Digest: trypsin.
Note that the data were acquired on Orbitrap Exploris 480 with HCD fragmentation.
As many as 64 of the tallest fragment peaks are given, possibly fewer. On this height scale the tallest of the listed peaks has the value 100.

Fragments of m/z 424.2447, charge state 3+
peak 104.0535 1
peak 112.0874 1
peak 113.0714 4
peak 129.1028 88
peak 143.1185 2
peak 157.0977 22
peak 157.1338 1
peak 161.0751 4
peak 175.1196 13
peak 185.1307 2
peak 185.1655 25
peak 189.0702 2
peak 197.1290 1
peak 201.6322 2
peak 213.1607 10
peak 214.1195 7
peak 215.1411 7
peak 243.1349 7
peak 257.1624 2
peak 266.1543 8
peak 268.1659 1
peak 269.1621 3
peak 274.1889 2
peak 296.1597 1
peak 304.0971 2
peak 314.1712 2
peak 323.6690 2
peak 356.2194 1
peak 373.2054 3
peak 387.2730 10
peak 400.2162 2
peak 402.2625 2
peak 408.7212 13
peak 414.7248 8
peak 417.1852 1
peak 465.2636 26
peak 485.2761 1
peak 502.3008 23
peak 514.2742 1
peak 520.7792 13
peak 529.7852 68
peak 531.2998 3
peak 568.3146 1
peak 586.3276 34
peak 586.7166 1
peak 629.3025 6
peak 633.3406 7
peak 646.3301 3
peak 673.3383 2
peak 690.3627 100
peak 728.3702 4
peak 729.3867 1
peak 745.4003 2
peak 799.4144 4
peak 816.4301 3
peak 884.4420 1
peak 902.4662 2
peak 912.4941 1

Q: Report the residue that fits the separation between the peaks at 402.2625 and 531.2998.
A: The difference is 129.0373, which corresponds to glutamate (E), residue mass 129.0426.

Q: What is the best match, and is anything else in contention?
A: VLELAVDEARR 99%

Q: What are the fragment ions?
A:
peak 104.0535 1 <unassigned>
peak 112.0874 1 <R-NH3 immonium>
peak 113.0714 4 <unassigned>
peak 129.1028 88 <unassigned>
peak 143.1185 2 <unassigned>
peak 157.0977 22 <unassigned>
peak 157.1338 1 <int LA-CO>
peak 161.0751 4 <unassigned>
peak 175.1196 13 <y1>
peak 185.1307 2 <int LA>
peak 185.1655 25 <a2>
peak 189.0702 2 <unassigned>
peak 197.1290 1 <unassigned>
peak 201.6322 2 <y3^2>
peak 213.1607 10 <b2>
peak 214.1195 7 <unassigned>
peak 215.1411 7 <int LE-CO>
peak 243.1349 7 <int LE>
peak 257.1624 2 <unassigned>
peak 266.1543 8 <y4^2>
peak 268.1659 1 <unassigned>
peak 269.1621 3 <unassigned>
peak 274.1889 2 <unassigned>
peak 296.1597 1 <int ELA-H2O>
peak 304.0971 2 <unassigned>
peak 314.1712 2 <int ELA>
peak 323.6690 2 <y5^2>
peak 356.2194 1 <int LEL>
peak 373.2054 3 <y6^2>
peak 387.2730 10 <unassigned>
peak 400.2162 2 <unassigned>
peak 402.2625 2 <y3>
peak 408.7212 13 <y7^2>
peak 414.7248 8 <unassigned>
peak 417.1852 1 <unassigned>
peak 465.2636 26 <y8^2>
peak 485.2761 1 <unassigned>
peak 502.3008 23 <unassigned>
peak 514.2742 1 <y4-NH3>
peak 520.7792 13 <y9-H2O^2>
peak 529.7852 68 <y9^2>
peak 531.2998 3 <y4>
peak 568.3146 1 <unassigned>
peak 586.3276 34 <y10^2>
peak 586.7166 1 <unassigned>
peak 629.3025 6 <y5-NH3>
peak 633.3406 7 <unassigned>
peak 646.3301 3 <y5>
peak 673.3383 2 <unassigned>
peak 690.3627 100 <unassigned>
peak 728.3702 4 <y6-NH3>
peak 729.3867 1 <unassigned>
peak 745.4003 2 <y6>
peak 799.4144 4 <y7-NH3>
peak 816.4301 3 <y7>
peak 884.4420 1 <unassigned>
peak 902.4662 2 <unassigned>
peak 912.4941 1 <y8-NH3>
Another precursor seems to contribute: GVGMDIVR/2 at m/z 423.73, with b2 (157.0977); b3 (214.1195); y2 (274.1889); y3 (387.2730); y4 (502.3008); y5 (633.3406); y6 (690.3627)